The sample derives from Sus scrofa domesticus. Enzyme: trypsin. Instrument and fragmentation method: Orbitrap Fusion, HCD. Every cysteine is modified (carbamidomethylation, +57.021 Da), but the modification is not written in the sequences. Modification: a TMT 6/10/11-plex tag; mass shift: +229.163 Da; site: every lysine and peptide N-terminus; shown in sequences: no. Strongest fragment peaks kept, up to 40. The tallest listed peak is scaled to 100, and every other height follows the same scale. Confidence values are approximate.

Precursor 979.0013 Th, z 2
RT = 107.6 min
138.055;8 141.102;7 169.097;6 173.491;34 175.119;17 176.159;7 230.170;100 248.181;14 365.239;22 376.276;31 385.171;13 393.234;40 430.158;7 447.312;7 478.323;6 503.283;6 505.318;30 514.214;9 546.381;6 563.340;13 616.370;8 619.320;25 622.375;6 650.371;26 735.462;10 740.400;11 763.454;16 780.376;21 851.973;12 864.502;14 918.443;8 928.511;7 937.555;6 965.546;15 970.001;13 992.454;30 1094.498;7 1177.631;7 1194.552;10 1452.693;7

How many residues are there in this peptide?
13 amino acid residues.

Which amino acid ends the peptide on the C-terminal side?
K, that is, lysine.

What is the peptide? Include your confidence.
1) YLGSLTTPDCDEK 99%

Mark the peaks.
376.276 -> y1 | 505.318 -> y2 | 780.376 -> y4 | 992.454 -> y6 | 1194.552 -> y8 | 393.234 -> b1 | 563.340 -> b3 | 650.371 -> b4 | 763.454 -> b5 | 864.502 -> b6 | 965.546 -> b7 | 1177.631 -> b9 | 1452.693 -> b11 | 365.239 -> a1 | 478.323 -> a2 | 622.375 -> a4 | 735.462 -> a5 | 937.555 -> a7 | 970.001 -> parent-H2O^2 | 230.170 -> intact tag

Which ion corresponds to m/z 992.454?
That's y6 at m/z 992.454, in other words the last 6 residues (PDCDEK), charge 1+.

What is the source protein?
Carbonic anhydrase 4 (CA4, A0A8D1G474), residues 300 to 312 (shared; other genes: 1).

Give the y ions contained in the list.
y1, y2, y4, y6 and y8.